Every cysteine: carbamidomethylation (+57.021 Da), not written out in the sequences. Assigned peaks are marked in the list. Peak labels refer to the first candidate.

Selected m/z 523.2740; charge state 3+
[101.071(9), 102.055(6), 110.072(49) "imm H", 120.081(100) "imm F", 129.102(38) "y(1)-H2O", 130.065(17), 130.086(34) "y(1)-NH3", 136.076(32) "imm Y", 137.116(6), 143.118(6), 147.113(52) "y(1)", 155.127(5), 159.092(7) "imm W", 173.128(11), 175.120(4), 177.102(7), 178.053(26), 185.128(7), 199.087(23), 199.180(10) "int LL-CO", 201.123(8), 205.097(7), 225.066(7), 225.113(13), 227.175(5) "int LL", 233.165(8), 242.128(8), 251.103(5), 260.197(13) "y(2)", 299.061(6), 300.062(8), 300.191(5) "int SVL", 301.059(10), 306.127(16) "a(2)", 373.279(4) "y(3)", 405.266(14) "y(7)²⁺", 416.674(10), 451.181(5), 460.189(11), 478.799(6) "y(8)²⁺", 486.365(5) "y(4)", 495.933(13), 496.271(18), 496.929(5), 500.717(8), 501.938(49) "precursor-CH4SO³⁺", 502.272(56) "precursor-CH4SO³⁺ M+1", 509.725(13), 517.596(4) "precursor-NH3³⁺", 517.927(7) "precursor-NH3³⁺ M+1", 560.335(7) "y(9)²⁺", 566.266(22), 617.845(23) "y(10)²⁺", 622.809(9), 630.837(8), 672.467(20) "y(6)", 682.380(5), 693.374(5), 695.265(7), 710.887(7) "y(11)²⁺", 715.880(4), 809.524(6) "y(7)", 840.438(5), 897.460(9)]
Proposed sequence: M(+15.99)WDYFHSVLLIK, probability 0.99
Explained intensity: 61%
Species: Homo sapiens
Measured neutral mass: 1566.800 Da
Order not shown by the fragments: S7-V8

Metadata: The sample analysed here came from Homo sapiens. Experimental condition: material: prostate tissue (FFPE); method: Super-SILAC spike-in, Q Exactive; extract: whole cell protein extract, FASP, SAX fractionated. The digestion used trypsin. Peptides were fragmented with HCD.